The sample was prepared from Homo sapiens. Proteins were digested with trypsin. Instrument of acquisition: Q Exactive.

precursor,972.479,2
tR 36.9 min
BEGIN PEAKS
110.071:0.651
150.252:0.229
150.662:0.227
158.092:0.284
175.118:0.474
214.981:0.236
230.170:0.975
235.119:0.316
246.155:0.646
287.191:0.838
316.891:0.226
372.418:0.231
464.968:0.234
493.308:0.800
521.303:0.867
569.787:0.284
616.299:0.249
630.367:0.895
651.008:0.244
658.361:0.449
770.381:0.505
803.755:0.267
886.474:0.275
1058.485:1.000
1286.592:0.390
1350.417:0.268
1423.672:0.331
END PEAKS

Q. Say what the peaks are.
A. 110.071 -> imm H; 158.092 -> y1-NH3; 175.118 -> y1; 230.170 -> tag ion; 235.119 -> int. PH; 246.155 -> y2; 287.191 -> b1; 493.308 -> a3; 521.303 -> b3; 616.299 -> y6; 630.367 -> a4; 658.361 -> b4; 770.381 -> y8; 886.474 -> b6; 1058.485 -> y11; 1286.592 -> y13; 1423.672 -> y14

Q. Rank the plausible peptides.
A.
1. [+229.1629]-GPHHLDNSSPGPGSEAR (firm)

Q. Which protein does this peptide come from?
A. Ataxin-2-like protein (ATXN2L, Q8WWM7), residues 383 to 399.

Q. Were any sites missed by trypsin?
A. Zero missed sites.